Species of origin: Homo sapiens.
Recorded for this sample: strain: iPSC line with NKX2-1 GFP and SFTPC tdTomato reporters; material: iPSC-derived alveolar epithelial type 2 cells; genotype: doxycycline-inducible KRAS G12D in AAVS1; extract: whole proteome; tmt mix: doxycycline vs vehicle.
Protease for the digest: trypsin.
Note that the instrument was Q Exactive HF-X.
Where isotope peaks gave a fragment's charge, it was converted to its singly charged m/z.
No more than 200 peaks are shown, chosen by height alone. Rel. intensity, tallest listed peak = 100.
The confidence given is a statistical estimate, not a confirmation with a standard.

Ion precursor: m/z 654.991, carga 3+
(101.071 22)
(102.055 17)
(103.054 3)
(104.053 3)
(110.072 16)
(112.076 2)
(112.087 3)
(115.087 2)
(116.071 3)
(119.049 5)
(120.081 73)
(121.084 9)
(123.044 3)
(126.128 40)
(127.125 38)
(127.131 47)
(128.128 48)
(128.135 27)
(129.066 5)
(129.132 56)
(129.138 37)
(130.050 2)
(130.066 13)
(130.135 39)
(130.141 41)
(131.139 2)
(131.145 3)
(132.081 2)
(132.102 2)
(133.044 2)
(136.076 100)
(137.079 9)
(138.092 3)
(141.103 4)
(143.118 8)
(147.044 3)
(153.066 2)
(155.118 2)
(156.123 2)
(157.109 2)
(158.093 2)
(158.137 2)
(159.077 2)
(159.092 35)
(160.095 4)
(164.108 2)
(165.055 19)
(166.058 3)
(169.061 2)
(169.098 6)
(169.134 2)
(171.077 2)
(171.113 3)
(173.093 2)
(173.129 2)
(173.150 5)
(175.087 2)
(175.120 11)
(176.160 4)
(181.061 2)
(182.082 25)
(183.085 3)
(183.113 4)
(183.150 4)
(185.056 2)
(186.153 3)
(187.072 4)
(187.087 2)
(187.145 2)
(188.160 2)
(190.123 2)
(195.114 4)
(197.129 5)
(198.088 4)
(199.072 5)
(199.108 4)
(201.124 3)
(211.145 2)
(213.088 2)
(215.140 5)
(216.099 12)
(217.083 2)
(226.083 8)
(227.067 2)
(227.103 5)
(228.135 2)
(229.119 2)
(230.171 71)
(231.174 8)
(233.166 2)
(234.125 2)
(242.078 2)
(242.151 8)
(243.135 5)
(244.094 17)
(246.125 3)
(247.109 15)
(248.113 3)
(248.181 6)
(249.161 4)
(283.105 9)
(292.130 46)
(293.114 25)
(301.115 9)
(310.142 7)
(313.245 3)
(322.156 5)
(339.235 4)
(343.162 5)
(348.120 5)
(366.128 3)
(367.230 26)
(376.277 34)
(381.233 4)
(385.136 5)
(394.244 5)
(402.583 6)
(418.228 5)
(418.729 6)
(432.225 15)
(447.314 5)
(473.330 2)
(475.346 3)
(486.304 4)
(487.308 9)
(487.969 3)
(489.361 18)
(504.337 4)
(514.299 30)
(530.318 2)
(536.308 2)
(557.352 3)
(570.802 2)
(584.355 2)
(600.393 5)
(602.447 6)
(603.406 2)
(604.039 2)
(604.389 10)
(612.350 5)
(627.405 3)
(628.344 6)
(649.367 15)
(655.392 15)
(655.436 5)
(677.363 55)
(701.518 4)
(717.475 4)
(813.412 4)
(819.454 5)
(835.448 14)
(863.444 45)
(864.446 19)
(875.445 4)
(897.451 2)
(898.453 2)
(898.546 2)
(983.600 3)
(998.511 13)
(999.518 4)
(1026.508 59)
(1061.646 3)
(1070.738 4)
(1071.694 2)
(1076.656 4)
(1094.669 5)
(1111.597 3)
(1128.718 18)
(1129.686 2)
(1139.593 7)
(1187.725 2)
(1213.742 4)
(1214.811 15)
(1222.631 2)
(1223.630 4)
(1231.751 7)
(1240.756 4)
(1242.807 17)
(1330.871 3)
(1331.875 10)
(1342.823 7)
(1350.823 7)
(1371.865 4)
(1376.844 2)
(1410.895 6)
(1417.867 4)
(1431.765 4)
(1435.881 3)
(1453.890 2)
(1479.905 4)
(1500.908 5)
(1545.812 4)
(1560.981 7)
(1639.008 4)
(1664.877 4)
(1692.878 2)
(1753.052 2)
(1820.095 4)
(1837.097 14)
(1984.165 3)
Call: [TMT6plex]-HFYWYLTNEGIQY, probability 0.99
Matched intensity: 66%
Bond coverage: 8 of 12
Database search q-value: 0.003
Organism: Homo sapiens
Observed mass: 1961.951 Da
Fragment ions:
ion	m/z
Q immonium	101.07
E immonium	102.06
H immonium	110.07
F immonium	120.08
F immonium iso1	121.08
reporter	126.13
reporter	127.13
reporter	127.13
reporter	128.13
reporter	128.14
reporter	129.13
reporter	129.14
reporter	130.14
reporter	130.14
reporter	131.14
reporter	131.15
Y immonium	136.08
Y immonium iso1	137.08
int(GI-CO)	143.12
int(EG-CO)	159.08
W immonium	159.09
W immonium iso1	160.10
int(EG-H2O)	169.06
int(GI)	171.11
y1	182.08
y1 iso1	183.09
int(EG)	187.07
int(LT-CO)	187.15
int(LT-H2O)	197.13
int(TN-H2O)	198.09
int(LT)	215.14
int(TN)	216.10
int(NE-H2O)	226.08
intact tag	230.17
intact tag iso1	231.17
int(IQ)	242.15
int(NE)	244.09
int(NEG-H2O)	283.11
y2-H2O	292.13
y2-NH3	293.11
int(NEG)	301.12
y2	310.14
a1	339.24
b1	367.23
b4++	432.23
a2	486.30
b2	514.30
a3	649.37
b3	677.36
a4	835.45
b4	863.44
b4 iso1	864.45
a5	998.51
a5 iso1	999.52
b5	1026.51
a6	1111.60
b6	1139.59
b7-H2O	1222.63